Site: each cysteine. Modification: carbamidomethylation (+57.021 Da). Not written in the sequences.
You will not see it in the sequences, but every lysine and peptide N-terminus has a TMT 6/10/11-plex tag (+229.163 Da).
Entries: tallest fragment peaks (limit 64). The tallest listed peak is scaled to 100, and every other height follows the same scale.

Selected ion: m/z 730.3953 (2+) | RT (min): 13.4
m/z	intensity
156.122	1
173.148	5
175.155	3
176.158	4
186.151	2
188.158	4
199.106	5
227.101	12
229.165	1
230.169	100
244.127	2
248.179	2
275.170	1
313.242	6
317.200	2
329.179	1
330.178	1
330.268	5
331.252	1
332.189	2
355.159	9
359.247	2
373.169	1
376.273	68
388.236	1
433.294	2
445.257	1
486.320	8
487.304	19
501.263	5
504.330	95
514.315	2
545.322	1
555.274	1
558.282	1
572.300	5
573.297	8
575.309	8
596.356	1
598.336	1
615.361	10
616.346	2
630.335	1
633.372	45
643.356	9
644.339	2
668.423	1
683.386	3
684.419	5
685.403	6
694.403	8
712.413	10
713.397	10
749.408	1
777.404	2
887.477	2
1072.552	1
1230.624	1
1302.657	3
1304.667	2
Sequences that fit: {"SAGQGFSYGK": "99%"}
Calculated mass: 1458.7873 Da
Precursor error: -7.7 ppm
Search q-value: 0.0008
Ions assigned: 230.169 -> tag ion, 317.200 -> b1, 359.247 -> y1-NH3, 376.273 -> y1, 388.236 -> b2, 433.294 -> y2, 445.257 -> b3, 572.300 -> y9(2+), 596.356 -> y3, 630.335 -> b5, 683.386 -> y4, 749.408 -> a6, 777.404 -> b6, 887.477 -> y6, 1072.552 -> y8

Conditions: Enzyme used for proteolysis: trypsin. Precursor fragmentation: HCD.